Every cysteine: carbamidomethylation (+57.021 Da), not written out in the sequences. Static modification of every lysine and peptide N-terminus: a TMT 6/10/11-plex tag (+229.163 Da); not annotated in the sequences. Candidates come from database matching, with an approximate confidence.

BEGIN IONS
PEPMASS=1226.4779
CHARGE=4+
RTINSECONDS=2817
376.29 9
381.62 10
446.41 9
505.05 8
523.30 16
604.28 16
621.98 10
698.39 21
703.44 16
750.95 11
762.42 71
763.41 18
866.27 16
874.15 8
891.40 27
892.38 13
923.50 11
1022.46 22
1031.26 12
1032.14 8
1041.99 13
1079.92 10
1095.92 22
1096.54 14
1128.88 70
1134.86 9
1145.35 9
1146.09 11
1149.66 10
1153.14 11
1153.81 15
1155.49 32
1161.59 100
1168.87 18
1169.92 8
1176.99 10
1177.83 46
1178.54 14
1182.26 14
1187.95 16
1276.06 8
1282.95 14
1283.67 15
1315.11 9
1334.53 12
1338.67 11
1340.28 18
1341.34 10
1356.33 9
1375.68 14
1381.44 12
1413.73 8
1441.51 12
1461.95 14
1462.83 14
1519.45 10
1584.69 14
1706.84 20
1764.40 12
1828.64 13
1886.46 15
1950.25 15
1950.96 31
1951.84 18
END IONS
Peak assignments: 376.29 y1; 381.62 y5(2+); 446.41 y6(2+); 523.30 y2; 621.98 b6(2+); 698.39 b2-18; 750.95 b8(2+); 762.42 y5; 763.41 y5 13C; 891.40 y6; 892.38 y6 13C; 923.50 b11(2+); 1031.26 b13(2+); 1095.92 b14(2+); 1153.81 b15(2+); 1161.59 y18-18(2+); 1168.87 b16-98(2+); 1282.95 b17(2+); 1340.28 b18(2+); 1461.95 b20(2+); 1519.45 b21(2+); 1950.25 b28(2+)
Best candidate: KEDS(ph)DEEEDDDSEEDEEDDEDEDEDEDEIEPAAM(ox)K
Assignment confidence: 95%
Mods: phosphorylation on S4 and oxidation on M34 | Bond coverage: 15 of 34 | Protein: Nucleolin (NCL, P19338) | Position in protein: 142-176 | Taxon: Homo sapiens | Neutral mass: 4901.882 Da | Order not shown by the fragments: K1-E6, S12-E13, D19-E20, E22-E28, P31-A33

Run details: Origin (species): Homo sapiens. Experimental condition: strain: HEK293T; material: cells; extract: phosphopeptide enrichment (Fe-NTA); fraction: 3. Protein digestion was performed with trypsin. The mass spectrometer used was Orbitrap Fusion Lumos, with CID as the fragmentation method. Fragment m/z values are accurate only to about 0.5.